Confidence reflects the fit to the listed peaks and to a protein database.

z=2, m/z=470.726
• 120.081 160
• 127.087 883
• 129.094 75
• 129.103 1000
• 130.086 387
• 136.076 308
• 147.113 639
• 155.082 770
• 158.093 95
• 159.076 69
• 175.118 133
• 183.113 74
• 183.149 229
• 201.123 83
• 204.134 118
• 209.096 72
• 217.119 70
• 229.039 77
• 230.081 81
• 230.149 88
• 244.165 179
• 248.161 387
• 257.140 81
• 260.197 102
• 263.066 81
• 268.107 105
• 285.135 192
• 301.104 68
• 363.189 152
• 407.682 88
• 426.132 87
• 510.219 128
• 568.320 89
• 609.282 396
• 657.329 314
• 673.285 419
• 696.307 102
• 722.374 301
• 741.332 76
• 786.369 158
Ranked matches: {"GPIYM(ox)DTK": 0.99}
Modifications: oxidation on M5
Calculated mass: 939.4372 Da
Intensity explained: 64%
Backbone bonds with an ion: 6 of 7
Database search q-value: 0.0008
Precursor neutral mass: 939.437 Da
Order not fixed by the main ion series: G1-P2
Fragment matches:
127.09 → a2
129.10 → y1-H2O
130.09 → y1-NH3
136.08 → immonium Y
147.11 → y1
155.08 → b2
230.15 → y2-H2O
248.16 → y2
363.19 → y3
426.13 → int. YM(ox)D
510.22 → y4
673.29 → y5
722.37 → y6-CH4SO
786.37 → y6

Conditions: Recorded for this sample: organism: Clostridium kluyveri-dominated enrichment culture; material: cell pellet; medium: mineral medium. Proteolysis: trypsin. How were the spectra acquired? On Q Exactive, using HCD.